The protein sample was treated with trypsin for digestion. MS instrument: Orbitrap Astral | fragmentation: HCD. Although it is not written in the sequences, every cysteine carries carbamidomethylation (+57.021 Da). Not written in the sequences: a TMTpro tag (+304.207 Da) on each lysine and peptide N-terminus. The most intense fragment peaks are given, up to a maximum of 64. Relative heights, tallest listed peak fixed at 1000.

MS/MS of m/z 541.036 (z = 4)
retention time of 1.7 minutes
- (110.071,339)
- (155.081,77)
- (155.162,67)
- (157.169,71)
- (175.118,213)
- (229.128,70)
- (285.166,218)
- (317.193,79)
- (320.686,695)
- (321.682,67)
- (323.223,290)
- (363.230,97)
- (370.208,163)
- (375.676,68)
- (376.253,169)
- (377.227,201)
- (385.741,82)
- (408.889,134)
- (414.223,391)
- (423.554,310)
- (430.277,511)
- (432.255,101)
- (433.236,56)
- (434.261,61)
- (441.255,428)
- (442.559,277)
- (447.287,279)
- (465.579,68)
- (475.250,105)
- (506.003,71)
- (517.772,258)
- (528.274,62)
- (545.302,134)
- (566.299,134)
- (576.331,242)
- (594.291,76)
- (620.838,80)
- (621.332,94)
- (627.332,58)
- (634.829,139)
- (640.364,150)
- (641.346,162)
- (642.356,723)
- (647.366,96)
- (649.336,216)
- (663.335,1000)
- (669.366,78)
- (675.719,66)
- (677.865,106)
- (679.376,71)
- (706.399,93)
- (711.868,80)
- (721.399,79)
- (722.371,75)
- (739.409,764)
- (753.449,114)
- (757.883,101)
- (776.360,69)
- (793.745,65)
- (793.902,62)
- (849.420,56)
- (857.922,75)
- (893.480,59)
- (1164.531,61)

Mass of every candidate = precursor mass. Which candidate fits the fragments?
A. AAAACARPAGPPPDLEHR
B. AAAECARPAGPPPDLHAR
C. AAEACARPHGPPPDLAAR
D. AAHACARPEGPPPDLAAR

C, sequence AAEACARPHGPPPDLAAR.

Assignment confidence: very strong
Identified fragments: y1 at 175.118; y3 at 317.193; y4 at 430.277; y5 at 545.302; y6 at 642.356; y6++ at 321.682; y7 at 739.409; y7++ at 370.208; y9 at 893.480; y13++ at 677.865; y14++ at 757.883; y16++ at 857.922; b1 at 376.253; b2 at 447.287; b3 at 576.331; b4 at 647.366; b7++ at 517.772; b8++ at 566.299; b9++ at 634.829; b9+++ at 423.554; b10++ at 663.335; b10+++ at 442.559; b11++ at 711.868; y2-NH3 at 229.128; y5-NH3 at 528.274; y7-H2O at 721.399; y16-NH3++ at 849.420; int GP at 155.081; Imm-H at 110.071